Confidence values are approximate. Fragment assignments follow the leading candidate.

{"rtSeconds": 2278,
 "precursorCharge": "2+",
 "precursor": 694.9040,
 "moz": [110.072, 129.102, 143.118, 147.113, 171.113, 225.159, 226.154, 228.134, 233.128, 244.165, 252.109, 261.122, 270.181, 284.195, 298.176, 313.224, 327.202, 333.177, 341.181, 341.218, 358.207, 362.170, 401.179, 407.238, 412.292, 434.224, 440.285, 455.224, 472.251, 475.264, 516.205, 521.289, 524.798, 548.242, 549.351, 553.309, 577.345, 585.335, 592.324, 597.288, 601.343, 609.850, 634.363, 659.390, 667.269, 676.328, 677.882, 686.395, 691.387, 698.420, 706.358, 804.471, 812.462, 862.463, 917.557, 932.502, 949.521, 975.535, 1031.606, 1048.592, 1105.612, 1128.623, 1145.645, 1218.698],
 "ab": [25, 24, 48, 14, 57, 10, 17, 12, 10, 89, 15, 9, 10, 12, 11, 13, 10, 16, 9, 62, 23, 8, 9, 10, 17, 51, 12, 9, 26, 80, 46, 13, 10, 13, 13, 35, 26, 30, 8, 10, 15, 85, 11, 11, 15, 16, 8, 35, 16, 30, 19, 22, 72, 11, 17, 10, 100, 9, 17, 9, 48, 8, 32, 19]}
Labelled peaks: 147.113 -> y1 +K | 244.165 -> y2 +P | 358.207 -> y3 +N | 472.251 -> y4 +N | 585.335 -> y5 +L | 698.420 -> y6 +L | 812.462 -> y7 +N | 949.521 -> y8 +H | 475.264 -> y8^2 | 1048.592 -> y9 +V | 524.798 -> y9^2 | 1105.612 -> y10 +G | 553.309 -> y10^2 | 1218.698 -> y11 +L | 609.850 -> y11^2 | 659.390 -> y12^2 +V | 171.113 -> b2 +AV | 284.195 -> b3 +L | 341.218 -> b4 +G | 440.285 -> b5 +V | 577.345 -> b6 +H | 691.387 -> b7 +N | 804.471 -> b8 +L | 917.557 -> b9 +L | 1031.606 -> b10 +N | 1145.645 -> b11 +N | 129.102 -> y1-H2O | 226.154 -> y2-H2O | 341.181 -> y3-NH3 | 455.224 -> y4-NH3 | 932.502 -> y8-NH3 | 601.343 -> y11-NH3^2 | 1128.623 -> b11-NH3 | 143.118 -> a2 | 313.224 -> a4 | 412.292 -> a5 | 549.351 -> a6 | 686.395 -> precursor-NH3^2 | 228.134 -> internal-NL | 252.109 -> internal-HN | 270.181 -> internal-VLG | 407.238 -> internal-LGVH | 110.072 -> H immonium
Putative IDs:
1. AVLGVHNLLNNPK: 99%
Mods: none
Elemental formula: C62H105N19O17
Calculated mass: 1387.7936 Da
Error: -0.1 ppm
Bond coverage: 12 of 12
Residues the ladder does not order: none

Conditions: The sample was taken from Homo sapiens. Fragmentation | HCD.